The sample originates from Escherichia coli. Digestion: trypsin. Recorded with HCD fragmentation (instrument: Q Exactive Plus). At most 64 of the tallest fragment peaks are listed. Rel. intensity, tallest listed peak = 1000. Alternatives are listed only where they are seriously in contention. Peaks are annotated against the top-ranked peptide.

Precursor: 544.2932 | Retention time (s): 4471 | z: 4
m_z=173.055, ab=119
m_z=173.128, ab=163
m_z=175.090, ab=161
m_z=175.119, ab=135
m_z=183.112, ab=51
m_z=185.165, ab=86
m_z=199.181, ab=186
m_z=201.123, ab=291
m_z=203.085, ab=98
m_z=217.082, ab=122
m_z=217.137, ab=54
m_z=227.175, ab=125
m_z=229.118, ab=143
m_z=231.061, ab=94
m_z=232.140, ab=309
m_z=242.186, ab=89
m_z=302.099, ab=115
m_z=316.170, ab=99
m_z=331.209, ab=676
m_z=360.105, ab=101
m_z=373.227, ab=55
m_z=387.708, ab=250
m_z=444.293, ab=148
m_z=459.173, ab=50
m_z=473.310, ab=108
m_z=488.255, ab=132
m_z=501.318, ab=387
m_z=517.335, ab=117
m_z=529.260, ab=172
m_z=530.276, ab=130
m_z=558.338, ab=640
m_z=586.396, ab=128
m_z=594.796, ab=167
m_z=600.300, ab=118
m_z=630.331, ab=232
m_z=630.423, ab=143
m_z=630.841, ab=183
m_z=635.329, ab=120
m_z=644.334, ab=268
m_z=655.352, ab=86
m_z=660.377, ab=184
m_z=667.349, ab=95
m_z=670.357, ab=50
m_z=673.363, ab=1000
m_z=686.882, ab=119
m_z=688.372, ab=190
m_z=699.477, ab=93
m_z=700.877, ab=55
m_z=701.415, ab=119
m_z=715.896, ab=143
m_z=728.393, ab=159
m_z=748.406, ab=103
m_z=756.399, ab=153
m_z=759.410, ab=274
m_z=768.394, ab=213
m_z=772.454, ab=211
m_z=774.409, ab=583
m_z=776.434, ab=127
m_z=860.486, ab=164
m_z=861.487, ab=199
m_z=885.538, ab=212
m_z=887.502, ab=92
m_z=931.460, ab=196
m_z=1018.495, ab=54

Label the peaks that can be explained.
175.12 [y1+], 232.14 [y2+], 331.21 [y3+], 444.29 [y4+], 501.32 [y5+], 558.34 [y6+], 673.36 [y7+], 774.41 [y8+], 387.71 [y8++], 242.19 [b2+], 373.23 [b3+], 488.26 [b4+], 688.37 [b6+], 759.41 [b7+], 887.50 [b8+], 530.28 [b10++], 594.80 [b11++], 644.33 [b12++], 700.88 [b13++], 667.35 [b20+++], 756.40 [y8-H2O+], 670.36 [b6-H2O+], 635.33 [b12-H2O++], 660.38 [a6+], 173.06 [internal GD], 173.13 [internal SI-CO], 183.11 [internal SI-H2O], 201.12 [internal SI], 217.08 [internal TN(+0.98)], 229.12 [internal EV], 302.10 [internal GDE]

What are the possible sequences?
KLMDSIAKGDEVLTN(+0.98)GGLVGR
Probability: 99%

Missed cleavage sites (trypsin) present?
Missed cleavage count: 2; located after K1 and K8.